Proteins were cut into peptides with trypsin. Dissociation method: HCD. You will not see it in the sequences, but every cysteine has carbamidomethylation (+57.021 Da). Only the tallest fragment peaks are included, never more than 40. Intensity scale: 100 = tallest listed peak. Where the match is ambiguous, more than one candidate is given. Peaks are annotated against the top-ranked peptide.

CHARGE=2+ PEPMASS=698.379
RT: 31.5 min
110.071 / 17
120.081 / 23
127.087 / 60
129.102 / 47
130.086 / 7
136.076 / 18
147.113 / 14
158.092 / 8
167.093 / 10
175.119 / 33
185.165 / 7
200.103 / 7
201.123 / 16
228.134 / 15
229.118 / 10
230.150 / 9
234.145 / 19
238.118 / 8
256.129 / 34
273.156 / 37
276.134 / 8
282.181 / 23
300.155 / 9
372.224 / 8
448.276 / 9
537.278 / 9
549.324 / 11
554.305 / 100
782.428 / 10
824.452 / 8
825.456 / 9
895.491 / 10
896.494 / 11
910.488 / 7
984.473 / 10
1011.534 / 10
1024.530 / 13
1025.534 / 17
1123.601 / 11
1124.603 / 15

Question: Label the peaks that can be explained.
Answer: y1 (147.113); y2 (234.145); y4 (448.276); y5 (549.324); y7 (824.452); y8 (895.491); y9 (1024.530); y10 (1123.601); b2 (273.156); b3 (372.224); y1-H2O (129.102); y1-NH3 (130.086); b2-NH3 (256.129); internal VEA (300.155); immonium F (120.081); y8 iso1 (896.494); y10 iso1 (1124.603)

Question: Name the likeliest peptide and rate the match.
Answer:
* (+43.01)-TKVEAFQTTISK 99%